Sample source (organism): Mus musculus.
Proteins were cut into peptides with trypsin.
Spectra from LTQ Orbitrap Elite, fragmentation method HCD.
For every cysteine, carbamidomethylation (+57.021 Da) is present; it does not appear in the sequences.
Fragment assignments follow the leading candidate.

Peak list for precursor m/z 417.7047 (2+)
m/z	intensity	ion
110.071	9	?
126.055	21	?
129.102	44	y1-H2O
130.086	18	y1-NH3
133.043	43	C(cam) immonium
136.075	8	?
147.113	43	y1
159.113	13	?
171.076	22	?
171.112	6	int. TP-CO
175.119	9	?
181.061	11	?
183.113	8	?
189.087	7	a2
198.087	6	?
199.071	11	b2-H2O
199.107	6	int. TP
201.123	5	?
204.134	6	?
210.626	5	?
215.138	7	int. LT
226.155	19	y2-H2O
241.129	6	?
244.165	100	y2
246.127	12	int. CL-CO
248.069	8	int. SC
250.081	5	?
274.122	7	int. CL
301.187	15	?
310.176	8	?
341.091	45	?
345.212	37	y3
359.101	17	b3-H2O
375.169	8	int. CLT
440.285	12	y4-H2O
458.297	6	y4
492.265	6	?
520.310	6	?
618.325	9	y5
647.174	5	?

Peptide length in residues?
Number of residues: 7.

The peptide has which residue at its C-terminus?
The residue is lysine (K).

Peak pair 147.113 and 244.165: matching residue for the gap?
The residue matching the gap of 97.052 is proline (P), residue mass 97.053.

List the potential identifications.
1) ESCLTPK, confident